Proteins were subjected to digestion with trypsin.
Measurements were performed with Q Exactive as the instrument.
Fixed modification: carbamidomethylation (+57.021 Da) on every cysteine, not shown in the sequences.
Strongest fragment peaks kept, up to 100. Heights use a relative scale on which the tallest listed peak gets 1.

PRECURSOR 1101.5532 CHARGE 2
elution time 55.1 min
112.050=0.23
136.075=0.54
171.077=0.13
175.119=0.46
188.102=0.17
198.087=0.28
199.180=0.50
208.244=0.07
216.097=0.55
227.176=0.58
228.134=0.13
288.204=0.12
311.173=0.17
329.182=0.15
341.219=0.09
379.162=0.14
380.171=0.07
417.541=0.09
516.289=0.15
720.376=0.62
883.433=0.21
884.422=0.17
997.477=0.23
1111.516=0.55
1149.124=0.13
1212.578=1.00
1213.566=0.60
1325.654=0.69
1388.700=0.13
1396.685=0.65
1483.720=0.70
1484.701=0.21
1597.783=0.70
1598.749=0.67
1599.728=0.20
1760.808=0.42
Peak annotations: [(175.12, "y1 +R"), (288.20, "y2 +L"), (516.29, "y4 +NN"), (720.38, "y6 +GF"), (883.43, "y7 +Y"), (997.48, "y8 +N"), (1111.52, "y9 +N"), (1212.58, "y10 +T"), (1325.65, "y11 +L"), (1396.69, "y12 +A"), (1483.72, "y13 +S"), (1597.78, "y14 +N"), (1760.81, "y15 +Y"), (227.18, "b2 +LL"), (341.22, "b3 +N"), (199.18, "a2"), (188.10, "NT-CO internal"), (198.09, "NT-H2O internal"), (216.10, "NT internal"), (228.13, "LN internal"), (329.18, "LNT internal"), (379.16, "NTY internal"), (136.08, "immonium Y")]
Best match: LLNTYNSALTNNYGFNNLR
Confidence: very strong, 99%
Chemical formula: C97H148N28O31 | Share of listed intensity explained: 77% | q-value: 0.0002 | Order taken from the database: G14-F15